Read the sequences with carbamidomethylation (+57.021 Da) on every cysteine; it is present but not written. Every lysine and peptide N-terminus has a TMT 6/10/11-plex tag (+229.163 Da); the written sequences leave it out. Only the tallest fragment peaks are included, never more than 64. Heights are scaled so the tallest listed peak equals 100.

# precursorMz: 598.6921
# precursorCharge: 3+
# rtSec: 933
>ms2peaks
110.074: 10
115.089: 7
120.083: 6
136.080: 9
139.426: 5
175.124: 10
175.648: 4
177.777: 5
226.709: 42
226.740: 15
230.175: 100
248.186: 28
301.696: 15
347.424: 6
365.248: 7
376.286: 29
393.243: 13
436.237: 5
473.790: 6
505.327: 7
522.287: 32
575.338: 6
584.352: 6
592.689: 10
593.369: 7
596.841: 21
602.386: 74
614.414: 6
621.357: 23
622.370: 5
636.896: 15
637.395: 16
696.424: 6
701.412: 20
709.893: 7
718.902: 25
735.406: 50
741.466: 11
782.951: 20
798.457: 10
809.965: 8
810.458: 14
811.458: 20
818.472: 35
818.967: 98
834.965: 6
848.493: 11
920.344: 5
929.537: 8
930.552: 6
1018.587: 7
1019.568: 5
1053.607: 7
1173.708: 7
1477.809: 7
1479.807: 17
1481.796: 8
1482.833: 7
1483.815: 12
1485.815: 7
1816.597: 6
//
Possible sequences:
1. YEVNLSTRPEK | 99%
Molecular formula: C74[13C]8H134N18[15N]2O24; Explained intensity: 51%; Bonds covered: 8 of 10; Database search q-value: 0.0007; Residues the ladder does not order: S6-R8
Labelled peaks: 230.175 -> intact tag, 602.386 -> y(3), 735.406 -> b(4), 522.287 -> b(2), 376.286 -> y(1), 621.357 -> b(3), 596.841 -> b(8) 2+, 701.412 -> y(10) 2+, 637.395 -> y(9) 2+ iso1, 301.696 -> y(3) 2+, 636.896 -> y(9) 2+, 393.243 -> b(1), 741.466 -> y(4)-NH3, 848.493 -> b(5), 592.689 -> prec-H2O 3+, 136.080 -> imm(Y), 929.537 -> y(6)-NH3, 593.369 -> a(3), 505.327 -> y(2), 709.893 -> b(10) 2+, 1173.708 -> y(8), 365.248 -> a(1), 473.790 -> y(6) 2+, 930.552 -> y(6)-NH3 iso1, 622.370 -> b(3) iso1

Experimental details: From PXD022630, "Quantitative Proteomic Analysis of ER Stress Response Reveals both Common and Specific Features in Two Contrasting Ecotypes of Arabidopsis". Derived from Arabidopsis thaliana. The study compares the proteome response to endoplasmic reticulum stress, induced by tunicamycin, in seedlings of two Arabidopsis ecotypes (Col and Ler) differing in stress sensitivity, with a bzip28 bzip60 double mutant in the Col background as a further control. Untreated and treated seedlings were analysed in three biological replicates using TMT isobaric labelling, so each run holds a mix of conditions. For digestion, trypsin was used. Fragment spectra were generated by HCD and measured on Q Exactive.